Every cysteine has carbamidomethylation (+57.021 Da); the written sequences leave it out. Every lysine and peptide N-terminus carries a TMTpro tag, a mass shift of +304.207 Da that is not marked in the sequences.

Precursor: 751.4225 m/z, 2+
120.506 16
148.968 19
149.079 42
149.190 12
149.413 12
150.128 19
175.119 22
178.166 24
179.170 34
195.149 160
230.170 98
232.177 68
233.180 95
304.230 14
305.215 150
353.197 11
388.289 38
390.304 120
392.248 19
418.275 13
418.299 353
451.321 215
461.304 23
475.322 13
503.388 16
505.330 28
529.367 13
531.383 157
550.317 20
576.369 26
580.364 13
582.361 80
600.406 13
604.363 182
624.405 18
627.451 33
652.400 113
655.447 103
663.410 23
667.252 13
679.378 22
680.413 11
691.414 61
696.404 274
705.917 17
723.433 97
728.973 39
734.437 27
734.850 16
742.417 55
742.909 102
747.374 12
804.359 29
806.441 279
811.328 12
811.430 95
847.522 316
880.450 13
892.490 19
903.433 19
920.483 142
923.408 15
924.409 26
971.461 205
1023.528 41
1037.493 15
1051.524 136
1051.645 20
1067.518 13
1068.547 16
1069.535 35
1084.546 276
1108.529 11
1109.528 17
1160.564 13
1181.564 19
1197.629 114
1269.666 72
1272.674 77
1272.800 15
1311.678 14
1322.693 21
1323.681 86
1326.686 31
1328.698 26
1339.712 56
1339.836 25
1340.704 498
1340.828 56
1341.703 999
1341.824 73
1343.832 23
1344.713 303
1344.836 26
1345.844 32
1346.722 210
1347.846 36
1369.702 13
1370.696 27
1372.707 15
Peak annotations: b1 = 418.299; b4 = 806.441; y6 = 1084.546; y3 = 696.404; y1 = 451.321; y5 = 971.461; b2 = 531.383; whole tag = 305.215; b5 = 920.483; b6 = 1051.524; a1 = 390.304; p-NH3++ = 742.909; y4 = 811.430; y2 = 582.361; b3 = 691.414; p-H2O++ = 742.417; a6 = 1023.528; y3-NH3 = 679.378; a5 = 892.490; a2 = 503.388; y6-NH3 = 1067.518
Leading candidate: LLCDNMK, 0.99
Modified residues: only the fixed ones
Monoisotopic mass: 1500.8290 Da
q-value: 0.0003
Neutral mass: 1500.830 Da

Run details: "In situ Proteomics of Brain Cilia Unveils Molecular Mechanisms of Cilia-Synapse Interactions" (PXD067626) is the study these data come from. Origin (species): Mus musculus. Sample details: extract: streptavidin-enriched biotinylated proteins; fraction: fraction 7. Digestion: trypsin. Which fragmentation method? HCD.